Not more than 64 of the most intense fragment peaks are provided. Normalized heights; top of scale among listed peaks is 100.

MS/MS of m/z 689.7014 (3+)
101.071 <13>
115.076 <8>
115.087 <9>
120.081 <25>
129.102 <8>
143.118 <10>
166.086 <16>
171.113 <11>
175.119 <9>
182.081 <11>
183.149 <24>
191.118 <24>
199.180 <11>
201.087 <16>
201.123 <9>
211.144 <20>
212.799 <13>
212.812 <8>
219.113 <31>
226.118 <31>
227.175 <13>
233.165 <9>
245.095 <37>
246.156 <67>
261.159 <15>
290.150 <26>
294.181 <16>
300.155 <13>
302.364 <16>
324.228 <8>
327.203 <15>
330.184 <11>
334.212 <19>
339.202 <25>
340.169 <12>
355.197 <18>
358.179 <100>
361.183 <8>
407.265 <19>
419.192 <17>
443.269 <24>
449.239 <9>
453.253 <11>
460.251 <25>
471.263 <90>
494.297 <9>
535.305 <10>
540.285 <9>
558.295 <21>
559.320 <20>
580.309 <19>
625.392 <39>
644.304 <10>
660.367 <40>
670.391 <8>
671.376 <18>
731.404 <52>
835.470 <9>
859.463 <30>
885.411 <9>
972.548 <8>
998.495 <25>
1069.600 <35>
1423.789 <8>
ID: AFAEPQPSGLPLQATVVDAR - 0.99
Precursor mass error: +1.3 ppm | Order not fixed by the main ion series: A1-F2, P5-Q6, P7-G9
What each peak is:
imm. Q: 101.071
imm. F: 120.081
y1: 175.119
a2: 191.118
b2: 219.113
y2: 246.156
b3: 290.150
internal LPL: 324.228
internal PLQ: 339.202
internal PSGL: 355.197
y3: 361.183
b4: 419.192
y4: 460.251
y10^2: 535.305
y5: 559.320
internal PQPSGL: 580.309
b6: 644.304
y6: 660.367
y7: 731.404
y8: 859.463
b9: 885.411
y9: 972.548
b10: 998.495
y10: 1069.600
y14: 1423.789

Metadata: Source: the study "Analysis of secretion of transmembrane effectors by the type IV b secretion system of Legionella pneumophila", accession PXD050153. Origin (species): Legionella pneumophila. Sucrose gradient membrane fractionation into 12 fractions, optional 8 M urea extraction, SDS-PAGE, in-gel trypsin/chymotrypsin digestion; Easy-nLC 1200 reversed phase 57 or 87 min gradient, Q Exactive HF data-dependent HCD. Cleaved with trypsin. Peptide fragmentation: HCD.